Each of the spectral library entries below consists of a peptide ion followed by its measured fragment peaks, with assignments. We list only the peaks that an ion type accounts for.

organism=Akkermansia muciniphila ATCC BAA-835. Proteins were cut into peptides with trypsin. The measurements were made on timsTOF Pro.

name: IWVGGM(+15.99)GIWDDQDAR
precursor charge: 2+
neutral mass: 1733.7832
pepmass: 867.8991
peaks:
272.178|4 = a2
300.170|7 = b2
399.237|5 = b3
456.262|2 = b4
604.274|1 = y5
660.313|4 = b6
717.339|2 = b7
719.288|6 = y6
802.359|1 = y14-H2O^2
811.352|2 = y14^2
811.853|3 = y14^2 iso1
812.398|1 = b8-H2O
830.418|6 = b8
858.891|3 = precursor-H2O^2
905.374|9 = y7
1018.459|1 = y8
1075.485|1 = y9
1336.551|2 = y12
1435.626|24 = y13
1734.786|100 = precursor
P(correct): 0.99